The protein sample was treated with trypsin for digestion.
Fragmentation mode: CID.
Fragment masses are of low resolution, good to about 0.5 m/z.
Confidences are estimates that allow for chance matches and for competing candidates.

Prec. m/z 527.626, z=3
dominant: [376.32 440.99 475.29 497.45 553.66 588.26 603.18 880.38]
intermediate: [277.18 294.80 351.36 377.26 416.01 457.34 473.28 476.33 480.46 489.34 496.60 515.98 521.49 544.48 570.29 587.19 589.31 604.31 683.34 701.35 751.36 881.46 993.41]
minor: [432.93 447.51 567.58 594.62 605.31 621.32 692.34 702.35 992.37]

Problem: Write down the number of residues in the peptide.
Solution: Length: 9 residues.

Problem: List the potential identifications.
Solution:
- (tmt)-DELDQFLDK(tmt): 0.95

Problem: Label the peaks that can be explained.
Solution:
y1+ or y4++: 376.32
b5++: 416.01
y2-H2O+: 473.28
b6-H2O++: 480.46
y6++: 497.45
b3+: 587.19
b8++: 603.18
y4+: 751.36

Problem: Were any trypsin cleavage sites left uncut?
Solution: Missed cleavages: none.

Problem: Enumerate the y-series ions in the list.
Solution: y4 and y6.